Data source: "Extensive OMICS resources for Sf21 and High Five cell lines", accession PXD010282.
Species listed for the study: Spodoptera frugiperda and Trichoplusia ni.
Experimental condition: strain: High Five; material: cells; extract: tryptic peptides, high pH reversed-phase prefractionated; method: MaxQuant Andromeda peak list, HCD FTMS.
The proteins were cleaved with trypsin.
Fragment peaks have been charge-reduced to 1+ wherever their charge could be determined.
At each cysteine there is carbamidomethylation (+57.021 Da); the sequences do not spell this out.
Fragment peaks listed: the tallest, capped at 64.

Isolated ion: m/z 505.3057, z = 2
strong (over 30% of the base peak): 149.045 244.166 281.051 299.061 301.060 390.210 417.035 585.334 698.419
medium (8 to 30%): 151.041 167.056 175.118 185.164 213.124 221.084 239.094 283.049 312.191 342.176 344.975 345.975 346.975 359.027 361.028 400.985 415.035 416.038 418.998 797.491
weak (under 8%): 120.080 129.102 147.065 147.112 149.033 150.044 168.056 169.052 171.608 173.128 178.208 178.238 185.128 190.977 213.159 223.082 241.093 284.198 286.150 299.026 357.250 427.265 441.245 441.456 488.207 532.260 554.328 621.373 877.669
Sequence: [Acetyl]-GIVINNLPK
ID confidence: firm
PTMs: acetylation on the N-terminus
Monoisotopic mass: 1008.5968 Da
Share of listed intensity explained: 24%
Backbone bonds with an ion: 6 of 8
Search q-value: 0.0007
Organism: Trichoplusia ni
Measured neutral mass: 1008.597 Da
Order not fixed by the main ion series: G1-I2
Fragment matches:
| m/z | ion |
|---|---|
| 698.419 | y(6) |
| 244.166 | y(2) |
| 585.334 | y(5) |
| 797.491 | y(7) |
| 213.124 | b(2) |
| 342.176 | internal INN |
| 312.191 | b(3) |
| 185.128 | a(2) |
| 284.198 | a(3) |
| 357.250 | y(3) |
| 129.102 | y(1)-H2O |
| 441.245 | internal VINN |
| 147.112 | y(1) |